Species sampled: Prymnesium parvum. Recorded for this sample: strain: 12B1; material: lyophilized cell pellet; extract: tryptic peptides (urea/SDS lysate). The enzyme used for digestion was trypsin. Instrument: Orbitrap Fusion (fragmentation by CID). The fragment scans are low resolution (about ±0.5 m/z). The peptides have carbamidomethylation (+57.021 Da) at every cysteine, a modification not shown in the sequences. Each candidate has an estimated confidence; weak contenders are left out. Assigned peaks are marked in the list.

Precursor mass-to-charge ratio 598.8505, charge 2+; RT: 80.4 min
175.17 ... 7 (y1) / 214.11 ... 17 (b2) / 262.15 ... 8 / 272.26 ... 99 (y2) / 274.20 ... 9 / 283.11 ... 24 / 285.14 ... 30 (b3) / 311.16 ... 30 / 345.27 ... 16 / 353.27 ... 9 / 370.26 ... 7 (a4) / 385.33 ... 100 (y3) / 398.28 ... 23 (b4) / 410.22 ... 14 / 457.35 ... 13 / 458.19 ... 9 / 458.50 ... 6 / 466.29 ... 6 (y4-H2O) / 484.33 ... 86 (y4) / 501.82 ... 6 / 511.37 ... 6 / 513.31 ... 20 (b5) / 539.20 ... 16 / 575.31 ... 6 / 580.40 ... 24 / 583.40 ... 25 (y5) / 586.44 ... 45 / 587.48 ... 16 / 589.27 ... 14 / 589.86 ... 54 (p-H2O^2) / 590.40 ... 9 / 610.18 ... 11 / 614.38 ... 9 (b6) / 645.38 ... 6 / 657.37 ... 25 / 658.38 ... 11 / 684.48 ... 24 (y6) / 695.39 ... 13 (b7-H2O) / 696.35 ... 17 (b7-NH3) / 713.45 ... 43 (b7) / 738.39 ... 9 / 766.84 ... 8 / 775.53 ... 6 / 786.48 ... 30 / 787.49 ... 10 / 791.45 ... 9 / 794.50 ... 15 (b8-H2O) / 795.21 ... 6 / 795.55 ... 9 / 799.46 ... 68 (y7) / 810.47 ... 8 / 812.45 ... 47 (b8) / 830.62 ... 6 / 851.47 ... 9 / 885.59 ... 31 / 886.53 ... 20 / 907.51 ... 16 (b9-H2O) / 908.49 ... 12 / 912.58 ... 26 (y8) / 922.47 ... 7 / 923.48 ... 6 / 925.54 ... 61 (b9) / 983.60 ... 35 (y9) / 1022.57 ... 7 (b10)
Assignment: VNALDTVVIPR
Posterior probability: 99%
Lower-ranked matches: none
PTMs: none | Error: -5.0 ppm | Backbone bonds with an ion: 9 of 10 | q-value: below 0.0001 | Precursor neutral mass: 1195.686 Da | Order taken from the database: V1-N2